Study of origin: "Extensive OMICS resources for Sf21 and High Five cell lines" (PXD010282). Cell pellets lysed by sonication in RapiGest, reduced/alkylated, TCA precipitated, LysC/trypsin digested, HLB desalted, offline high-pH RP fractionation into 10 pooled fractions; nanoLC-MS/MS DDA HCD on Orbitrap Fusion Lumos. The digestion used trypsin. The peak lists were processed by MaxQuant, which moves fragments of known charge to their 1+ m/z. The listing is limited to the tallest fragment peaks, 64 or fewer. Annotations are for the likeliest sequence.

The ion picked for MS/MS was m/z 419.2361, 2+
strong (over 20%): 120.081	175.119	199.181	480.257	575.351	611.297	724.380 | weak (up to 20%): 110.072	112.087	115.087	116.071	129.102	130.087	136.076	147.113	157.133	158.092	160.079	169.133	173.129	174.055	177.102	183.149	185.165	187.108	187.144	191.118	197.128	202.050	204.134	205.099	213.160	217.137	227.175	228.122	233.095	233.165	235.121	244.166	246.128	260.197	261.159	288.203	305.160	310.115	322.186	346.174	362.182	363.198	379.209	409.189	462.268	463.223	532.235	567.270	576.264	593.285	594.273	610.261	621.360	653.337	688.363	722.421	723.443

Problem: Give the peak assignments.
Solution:
  112.087 imm. R-NH3
  120.081 imm. F
  158.092 y1-NH3
  175.119 y1
  177.102 GF-CO internal
  199.181 a2
  205.099 GF internal
  227.175 b2
  233.095 MT internal
  305.160 y2-NH3
  322.186 y2
  362.182 y3-NH3
  379.209 y3
  480.257 y4
  593.285 y5-H2O
  594.273 y5-NH3
  611.297 y5
  724.380 y6

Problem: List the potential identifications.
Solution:
#1 LLMTGFR (prob. 99%)

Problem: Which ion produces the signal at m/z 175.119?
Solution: m/z 175.119 represents y1, namely the last residue (R), charge 1+.

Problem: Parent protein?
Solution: Elongator complex protein 1 (SFRICE_005014, A0A2H1VLT3, Spodoptera frugiperda), residues 883 to 889 (shared; other genes: 1).

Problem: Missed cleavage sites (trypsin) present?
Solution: No site was missed.